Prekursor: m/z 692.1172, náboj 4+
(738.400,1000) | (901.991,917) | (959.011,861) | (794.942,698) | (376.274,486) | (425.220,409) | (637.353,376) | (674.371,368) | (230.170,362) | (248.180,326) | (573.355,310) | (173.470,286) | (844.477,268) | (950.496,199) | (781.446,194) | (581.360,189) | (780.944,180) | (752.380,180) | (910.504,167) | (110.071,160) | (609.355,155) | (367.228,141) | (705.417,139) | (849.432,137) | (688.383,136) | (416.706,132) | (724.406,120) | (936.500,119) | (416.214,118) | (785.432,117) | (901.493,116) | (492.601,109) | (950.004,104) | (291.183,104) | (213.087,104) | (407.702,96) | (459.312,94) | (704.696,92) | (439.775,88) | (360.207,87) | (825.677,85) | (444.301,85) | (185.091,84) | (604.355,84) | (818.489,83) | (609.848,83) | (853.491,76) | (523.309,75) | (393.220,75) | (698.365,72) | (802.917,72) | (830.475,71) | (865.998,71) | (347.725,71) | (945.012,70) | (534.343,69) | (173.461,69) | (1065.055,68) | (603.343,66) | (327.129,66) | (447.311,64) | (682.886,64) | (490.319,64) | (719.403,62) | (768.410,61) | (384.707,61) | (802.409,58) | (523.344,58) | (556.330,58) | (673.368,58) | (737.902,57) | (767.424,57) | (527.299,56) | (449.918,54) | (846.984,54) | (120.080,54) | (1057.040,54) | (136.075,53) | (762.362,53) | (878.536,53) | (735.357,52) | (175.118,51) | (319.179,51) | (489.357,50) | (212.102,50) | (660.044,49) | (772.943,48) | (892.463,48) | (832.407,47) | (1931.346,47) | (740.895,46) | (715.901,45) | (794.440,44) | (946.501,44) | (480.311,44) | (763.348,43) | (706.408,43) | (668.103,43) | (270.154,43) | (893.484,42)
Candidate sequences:
  [TMT6plex]-HLELRPGWEQLVDNPDNM[Oxidation]K[TMT6plex] | 0.99
Modified residues: a TMT 6/10/11-plex tag on the N-terminus, oxidation on M18 and a TMT 6/10/11-plex tag on K19
Elemental formula: C116[13C]8H195N31[15N]2O36S
Monoisotopic mass: 2764.4372 Da
Source protein: MEMO1 family protein (CTHT_0048080, G0SAX0)
Position in protein: 227-245
Stretches of unproven order: L4-R5, P6-W8
Annotated peaks: 376.274 y_1; 523.309 y_2; 637.353 y_3; 319.179 y_3(2+); 752.380 y_4; 849.432 y_5; 425.220 y_5(2+); 367.228 b_1; 480.311 b_2; 609.355 b_3; 878.536 b_5; 439.775 b_5(2+); 609.848 b_8(2+); 674.371 b_9(2+); 449.918 b_9(3+); 738.400 b_10(2+); 492.601 b_10(3+); 794.942 b_11(2+); 844.477 b_12(2+); 901.991 b_13(2+); 959.011 b_14(2+); 1065.055 b_16(2+); 459.312 y_2-64; 573.355 y_3-64; 688.383 y_4-64; 735.357 y_4-17; 785.432 y_5-64; 832.407 y_5-17; 393.220 y_5-64(2+); 416.214 y_5-18(2+); 416.706 y_5-17(2+); 893.484 b_13-17(2+); 950.004 b_14-18(2+); 950.496 b_14-17(2+); 581.360 a_3; 185.091 internal-PD-28; 212.102 internal-NP; 213.087 internal-PD; 327.129 internal-DNP; 110.071 imm. H; 230.170 tag ion

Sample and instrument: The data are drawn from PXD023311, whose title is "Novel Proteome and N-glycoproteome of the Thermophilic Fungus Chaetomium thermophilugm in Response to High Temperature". The sample originates from Thermochaetoides thermophila. Conditions of this sample: strain: CGMCC 3.17990; material: mycelium; medium: CCM medium; time: 3 days growth; temperature: 30, 50 and 55 °C mixed in one TMT set; fraction: 18. Protein cleavage by trypsin. Fragmentation by HCD; spectra measured on Q Exactive Plus.